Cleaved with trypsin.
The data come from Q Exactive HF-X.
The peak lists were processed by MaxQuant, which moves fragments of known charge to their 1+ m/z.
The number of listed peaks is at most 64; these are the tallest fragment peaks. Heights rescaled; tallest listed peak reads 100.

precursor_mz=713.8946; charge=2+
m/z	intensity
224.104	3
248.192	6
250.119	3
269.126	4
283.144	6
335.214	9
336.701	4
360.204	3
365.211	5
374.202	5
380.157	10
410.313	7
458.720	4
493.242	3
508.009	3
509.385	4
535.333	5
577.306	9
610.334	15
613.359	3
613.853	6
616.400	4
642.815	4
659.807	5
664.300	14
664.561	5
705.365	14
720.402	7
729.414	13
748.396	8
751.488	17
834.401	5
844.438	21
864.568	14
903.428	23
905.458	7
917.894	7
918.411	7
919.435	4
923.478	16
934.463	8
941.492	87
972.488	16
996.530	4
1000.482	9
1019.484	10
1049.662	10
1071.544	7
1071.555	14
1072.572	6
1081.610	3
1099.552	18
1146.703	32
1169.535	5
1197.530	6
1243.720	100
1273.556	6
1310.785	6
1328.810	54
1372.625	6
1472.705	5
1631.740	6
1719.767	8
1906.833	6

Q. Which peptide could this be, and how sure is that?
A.
#1 IS(ph)PGQINQVR(+6)PK(+4) (confidence 0.99)

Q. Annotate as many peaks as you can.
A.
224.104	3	unassigned
248.192	6	y2
250.119	3	unassigned
269.126	4	unassigned
283.144	6	unassigned
335.214	9	unassigned
336.701	4	unassigned
360.204	3	unassigned
365.211	5	unassigned
374.202	5	unassigned
380.157	10	unassigned
410.313	7	y3
458.720	4	unassigned
493.242	3	unassigned
508.009	3	unassigned
509.385	4	y4
535.333	5	unassigned
577.306	9	unassigned
610.334	15	unassigned
613.359	3	unassigned
613.853	6	unassigned
616.400	4	unassigned
642.815	4	unassigned
659.807	5	unassigned
664.300	14	unassigned
664.561	5	unassigned
705.365	14	unassigned
720.402	7	unassigned
729.414	13	unassigned
748.396	8	unassigned
751.488	17	y6
834.401	5	unassigned
844.438	21	unassigned
864.568	14	y7
903.428	23	unassigned
905.458	7	unassigned
917.894	7	unassigned
918.411	7	b8
919.435	4	unassigned
923.478	16	unassigned
934.463	8	unassigned
941.492	87	unassigned
972.488	16	unassigned
996.530	4	unassigned
1000.482	9	unassigned
1019.484	10	unassigned
1049.662	10	y9
1071.544	7	unassigned
1071.555	14	unassigned
1072.572	6	unassigned
1081.610	3	unassigned
1099.552	18	unassigned
1146.703	32	y10
1169.535	5	unassigned
1197.530	6	unassigned
1243.720	100	unassigned
1273.556	6	unassigned
1310.785	6	unassigned
1328.810	54	unassigned
1372.625	6	unassigned
1472.705	5	unassigned
1631.740	6	unassigned
1719.767	8	unassigned
1906.833	6	unassigned

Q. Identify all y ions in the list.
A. y2, y3, y4, y6, y7, y9 and y10.

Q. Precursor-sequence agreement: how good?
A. m/z calculated: 713.8942. Resulting error: +0.6 ppm.

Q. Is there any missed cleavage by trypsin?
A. It has none.